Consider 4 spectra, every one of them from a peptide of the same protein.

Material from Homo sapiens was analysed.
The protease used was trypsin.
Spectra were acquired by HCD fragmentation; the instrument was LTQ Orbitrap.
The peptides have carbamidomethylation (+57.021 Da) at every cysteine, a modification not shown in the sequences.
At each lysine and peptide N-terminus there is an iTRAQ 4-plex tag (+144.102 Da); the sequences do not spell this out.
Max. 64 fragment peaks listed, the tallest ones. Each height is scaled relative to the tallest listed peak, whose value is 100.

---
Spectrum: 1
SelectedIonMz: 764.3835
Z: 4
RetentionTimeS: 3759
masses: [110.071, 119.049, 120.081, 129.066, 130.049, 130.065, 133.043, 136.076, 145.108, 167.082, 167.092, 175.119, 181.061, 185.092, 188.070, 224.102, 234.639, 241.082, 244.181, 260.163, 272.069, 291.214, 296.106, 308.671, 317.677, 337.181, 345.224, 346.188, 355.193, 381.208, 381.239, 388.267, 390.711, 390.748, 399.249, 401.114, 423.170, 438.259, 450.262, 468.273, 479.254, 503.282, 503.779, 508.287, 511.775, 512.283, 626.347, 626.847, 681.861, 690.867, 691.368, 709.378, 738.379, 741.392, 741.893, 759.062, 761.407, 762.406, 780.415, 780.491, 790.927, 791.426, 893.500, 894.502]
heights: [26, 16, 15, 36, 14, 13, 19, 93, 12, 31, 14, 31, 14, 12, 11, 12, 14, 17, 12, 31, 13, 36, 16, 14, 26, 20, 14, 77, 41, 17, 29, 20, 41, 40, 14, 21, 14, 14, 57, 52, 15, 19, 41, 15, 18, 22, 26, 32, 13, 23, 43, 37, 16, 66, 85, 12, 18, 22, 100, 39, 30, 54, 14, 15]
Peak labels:
y1+ 175.119
y3+ 345.224
y4+ 508.287
y5+ 780.491
y5++ 390.748
y9++ 626.347
y10++ 690.867
y11++ 741.392
y12++ 790.927
b1+ 244.181
b2+ 381.239
b3+ 468.273
b3++ 234.639
b6+ 709.378
b6++ 355.193
b7+ 780.415
b7++ 390.711
b8+ 893.500
b9++ 511.775
y7-H2O++ 503.282
y7-NH3++ 503.779
y10-H2O++ 681.861
b3-H2O+ 450.262
b5-H2O++ 317.677
b6-H2O+ 691.368
b6-H2O++ 346.188
b7-H2O+ 762.406
internal GA 129.066
internal SP-H2O 167.082
internal SP 185.092
internal CYV 423.170
H immonium 110.071
C(cam) immonium 133.043
Y immonium 136.076
tag ion 145.108
y9++ M+1 626.847
y11++ M+1 741.893
y12++ M+1 791.426
b8+ M+1 894.502
Assignment: VHSPSGALEECYVTEIDQDKYAVR
Reliability: very high, 99%

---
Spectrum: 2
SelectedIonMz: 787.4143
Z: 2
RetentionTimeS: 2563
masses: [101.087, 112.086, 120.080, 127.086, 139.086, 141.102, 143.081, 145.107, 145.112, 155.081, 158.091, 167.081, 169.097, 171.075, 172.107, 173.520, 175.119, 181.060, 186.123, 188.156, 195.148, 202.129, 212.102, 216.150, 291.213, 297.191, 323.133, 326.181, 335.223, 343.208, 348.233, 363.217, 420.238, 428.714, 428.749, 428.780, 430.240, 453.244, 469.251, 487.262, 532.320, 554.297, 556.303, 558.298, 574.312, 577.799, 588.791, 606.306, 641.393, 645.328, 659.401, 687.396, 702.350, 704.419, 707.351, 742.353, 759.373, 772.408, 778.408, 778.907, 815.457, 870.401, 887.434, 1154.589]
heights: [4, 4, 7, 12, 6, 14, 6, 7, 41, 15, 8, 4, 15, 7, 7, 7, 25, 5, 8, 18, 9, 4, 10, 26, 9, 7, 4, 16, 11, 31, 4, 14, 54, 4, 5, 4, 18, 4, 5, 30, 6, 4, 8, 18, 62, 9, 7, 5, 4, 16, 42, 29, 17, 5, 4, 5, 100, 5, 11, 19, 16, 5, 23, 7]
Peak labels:
y1+ 175.119
y3+ 343.208
y4+ 430.240
y5+ 487.262
y6+ 558.298
y7+ 645.328
y8+ 702.350
y9+ 759.373
y10+ 887.434
y13+ 1154.589
y13++ 577.799
y14++ 606.306
b1+ 216.150
b2+ 363.217
b3+ 420.238
b5+ 574.312
b6+ 687.396
b7+ 815.457
y1-NH3+ 158.091
y3-NH3+ 326.181
y5-H2O+ 469.251
y9-NH3+ 742.353
y10-NH3+ 870.401
b5-H2O+ 556.303
a2+ 335.223
a6+ 659.401
parent-H2O++ 778.408
parent-NH3++ 778.907
internal GP-CO 127.086
internal PA-CO 141.102
internal GP 155.081
internal PA 169.097
internal GPG 212.102
internal PGLQG 453.244
R-NH3 immonium 112.086
F immonium 120.080
Assignment: AFGPGLQGGSAGSPAR
Reliability: very high, 99%

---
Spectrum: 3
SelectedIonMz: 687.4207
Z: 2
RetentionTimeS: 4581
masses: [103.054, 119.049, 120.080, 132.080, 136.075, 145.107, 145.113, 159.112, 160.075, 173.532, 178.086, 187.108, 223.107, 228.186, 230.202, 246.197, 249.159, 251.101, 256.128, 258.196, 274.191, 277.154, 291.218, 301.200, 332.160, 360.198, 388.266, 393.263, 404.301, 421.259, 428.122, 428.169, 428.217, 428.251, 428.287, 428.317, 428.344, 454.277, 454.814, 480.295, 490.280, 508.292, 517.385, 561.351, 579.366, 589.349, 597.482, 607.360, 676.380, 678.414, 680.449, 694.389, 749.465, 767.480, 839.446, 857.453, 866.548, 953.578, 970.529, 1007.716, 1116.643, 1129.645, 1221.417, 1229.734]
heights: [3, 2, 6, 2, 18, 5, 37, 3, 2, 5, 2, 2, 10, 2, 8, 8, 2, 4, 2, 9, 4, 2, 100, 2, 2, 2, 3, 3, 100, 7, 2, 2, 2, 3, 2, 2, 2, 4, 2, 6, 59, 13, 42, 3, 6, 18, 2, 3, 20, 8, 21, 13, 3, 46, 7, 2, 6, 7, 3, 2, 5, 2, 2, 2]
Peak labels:
y1+ 291.218
y2+ 404.301
y3+ 517.385
y4+ 680.449
y5+ 767.480
y6+ 866.548
y7+ 953.578
y8+ 1116.643
b1+ 258.196
b2+ 421.259
b3+ 508.292
b4+ 607.360
b5+ 694.389
b6+ 857.453
b7+ 970.529
y1-NH3+ 274.191
y5-H2O+ 749.465
b3-H2O+ 490.280
b4-H2O+ 589.349
b5-H2O+ 676.380
b6-H2O+ 839.446
a1+ 230.202
a2+ 393.263
a3+ 480.295
a4+ 579.366
parent-H2O++ 678.414
internal SV-CO 159.112
internal SV 187.108
internal YS-CO 223.107
internal YL-CO 249.159
internal YS 251.101
internal YL 277.154
Y immonium 136.075
Assignment: LYSVSYLLK
Reliability: very high, 99%

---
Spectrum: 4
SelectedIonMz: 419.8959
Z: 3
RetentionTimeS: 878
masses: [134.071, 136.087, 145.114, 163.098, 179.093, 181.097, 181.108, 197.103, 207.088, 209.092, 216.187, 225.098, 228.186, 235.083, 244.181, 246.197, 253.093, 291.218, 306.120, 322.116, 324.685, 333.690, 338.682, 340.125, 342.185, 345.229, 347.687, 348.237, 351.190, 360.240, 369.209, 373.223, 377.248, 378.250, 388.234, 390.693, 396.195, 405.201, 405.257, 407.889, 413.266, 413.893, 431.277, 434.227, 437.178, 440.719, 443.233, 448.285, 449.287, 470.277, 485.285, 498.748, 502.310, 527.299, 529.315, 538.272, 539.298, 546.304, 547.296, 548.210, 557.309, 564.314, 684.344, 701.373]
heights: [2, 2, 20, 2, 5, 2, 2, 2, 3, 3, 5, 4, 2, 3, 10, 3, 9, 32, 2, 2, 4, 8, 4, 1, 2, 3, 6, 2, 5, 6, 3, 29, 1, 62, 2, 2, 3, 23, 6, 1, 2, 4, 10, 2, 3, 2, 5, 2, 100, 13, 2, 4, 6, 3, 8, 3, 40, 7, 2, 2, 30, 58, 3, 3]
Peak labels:
y1+ 291.218
y2+ 378.250
y3+ 449.287
y4+ 564.314
y5+ 701.373
y5++ 351.190
y7++ 443.233
b1+ 244.181
b2+ 373.223
b3+ 470.277
b4+ 557.309
b5++ 347.687
b6++ 405.201
b7++ 440.719
y2-H2O+ 360.240
y3-H2O+ 431.277
y4-H2O+ 546.304
y5-NH3+ 684.344
y5-H2O++ 342.185
y7-H2O++ 434.227
y8-H2O++ 498.748
b4-H2O+ 539.298
b5-H2O++ 338.682
b6-H2O++ 396.195
a1+ 216.187
a2+ 345.229
a4+ 529.315
parent-H2O+++ 413.893
internal SH-CO 197.103
internal SH-H2O 207.088
internal SH 225.098
internal HD 253.093
internal SHD-H2O 322.116
internal SHD 340.125
internal PSHD 437.178
Assignment: VEPSHDASK
Reliability: very high, 99%

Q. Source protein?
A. Filamin-A (FLNA, P21333).